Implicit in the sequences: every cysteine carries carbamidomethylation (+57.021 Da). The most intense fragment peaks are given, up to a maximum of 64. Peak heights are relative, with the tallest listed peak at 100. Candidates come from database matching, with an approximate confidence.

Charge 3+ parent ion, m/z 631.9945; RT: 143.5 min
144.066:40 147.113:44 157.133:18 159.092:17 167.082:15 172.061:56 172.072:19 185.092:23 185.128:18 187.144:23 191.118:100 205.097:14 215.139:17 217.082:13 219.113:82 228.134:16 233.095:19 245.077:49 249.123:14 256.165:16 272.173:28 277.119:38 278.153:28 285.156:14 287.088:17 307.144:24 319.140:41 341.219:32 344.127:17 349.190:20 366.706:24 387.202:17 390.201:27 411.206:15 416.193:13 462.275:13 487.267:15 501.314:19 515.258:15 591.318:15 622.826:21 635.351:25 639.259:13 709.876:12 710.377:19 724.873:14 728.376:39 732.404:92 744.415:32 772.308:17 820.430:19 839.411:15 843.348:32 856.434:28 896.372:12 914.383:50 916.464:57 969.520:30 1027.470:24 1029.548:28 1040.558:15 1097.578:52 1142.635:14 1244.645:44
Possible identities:
#1 FALNGFFGALQHELAMK (prob. 99%)
Elemental formula: C89H132N22O22S | Theoretical neutral mass: 1892.9607 Da | Precursor mass error: +0.5 ppm | Share of listed intensity explained: 35% | Backbone bonds with an ion: 13 of 16 | Source protein: Hydroxysteroid (11-beta) dehydrogenase 1-like a (hsd11b1la, A0A8P4G5W3) | Residues: 187-203 | Residues the ladder does not order: F1-A2, L3-N4, G5-F6
Ions assigned: y1 at 147.11; a2 at 191.12; b2 at 219.11; y2 at 278.15; internal LNG at 285.16; internal NGF at 319.14; y3 at 349.19; y4 at 462.28; y5 at 591.32; y11^2 at 622.83; y13^2 at 724.87; y6 at 728.38; y7-NH3 at 839.41; y7 at 856.43; y8 at 969.52; y9 at 1040.56; y10 at 1097.58; y11 at 1244.65

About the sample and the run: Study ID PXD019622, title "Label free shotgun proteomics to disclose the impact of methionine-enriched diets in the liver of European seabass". The sample was sourced from Dicentrarchus labrax. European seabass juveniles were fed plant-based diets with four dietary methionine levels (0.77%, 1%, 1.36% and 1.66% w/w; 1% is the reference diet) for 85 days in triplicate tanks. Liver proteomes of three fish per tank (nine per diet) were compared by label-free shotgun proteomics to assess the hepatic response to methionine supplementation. The proteins had been digested by trypsin. Run on Q Exactive.